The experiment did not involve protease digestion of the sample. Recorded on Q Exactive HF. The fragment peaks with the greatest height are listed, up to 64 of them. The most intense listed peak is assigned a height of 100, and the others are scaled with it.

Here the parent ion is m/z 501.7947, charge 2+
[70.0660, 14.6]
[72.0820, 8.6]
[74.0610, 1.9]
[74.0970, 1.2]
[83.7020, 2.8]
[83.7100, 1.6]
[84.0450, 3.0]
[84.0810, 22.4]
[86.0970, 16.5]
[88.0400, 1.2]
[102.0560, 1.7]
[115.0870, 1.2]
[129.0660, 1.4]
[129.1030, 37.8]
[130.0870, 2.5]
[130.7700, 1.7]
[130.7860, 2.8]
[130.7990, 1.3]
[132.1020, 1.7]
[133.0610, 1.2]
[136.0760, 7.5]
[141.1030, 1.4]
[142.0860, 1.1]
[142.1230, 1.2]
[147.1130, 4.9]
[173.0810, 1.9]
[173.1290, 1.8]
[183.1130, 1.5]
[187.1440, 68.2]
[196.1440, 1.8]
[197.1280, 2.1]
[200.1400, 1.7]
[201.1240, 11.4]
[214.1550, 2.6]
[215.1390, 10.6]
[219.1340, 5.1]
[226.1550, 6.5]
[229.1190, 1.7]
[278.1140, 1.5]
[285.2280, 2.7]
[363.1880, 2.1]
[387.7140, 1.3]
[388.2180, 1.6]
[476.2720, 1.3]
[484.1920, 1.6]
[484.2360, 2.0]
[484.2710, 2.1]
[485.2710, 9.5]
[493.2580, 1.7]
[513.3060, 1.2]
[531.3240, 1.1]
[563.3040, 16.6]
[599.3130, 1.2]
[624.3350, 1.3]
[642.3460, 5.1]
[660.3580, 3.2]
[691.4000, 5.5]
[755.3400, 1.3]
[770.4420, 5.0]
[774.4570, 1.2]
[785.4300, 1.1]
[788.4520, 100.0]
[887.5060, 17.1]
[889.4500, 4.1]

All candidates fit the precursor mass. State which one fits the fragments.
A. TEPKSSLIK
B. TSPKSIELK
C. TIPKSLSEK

The answer is C.

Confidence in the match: 99%
Labelled peaks: 147.11 is y1 +K, 363.19 is y3 +SE, 476.27 is y4 +L, 563.30 is y5 +S, 691.40 is y6 +K, 788.45 is y7 +P, 215.14 is b2 +TI, 129.10 is y1-H2O, 130.09 is y1-NH3, 770.44 is y7-H2O, 197.13 is b2-H2O, 74.06 is a1, 187.14 is a2, 173.13 is internal-SL-CO, 183.11 is internal-SL-H2O, 201.12 is internal-SL, 226.16 is internal-PK, 513.31 is internal-PKSLS, 642.35 is internal-PKSLSE, 70.07 is imm(P), 84.05 is imm(E-H2O), 84.08 is imm(K-NH3), 86.10 is imm(L/I), 102.06 is imm(E)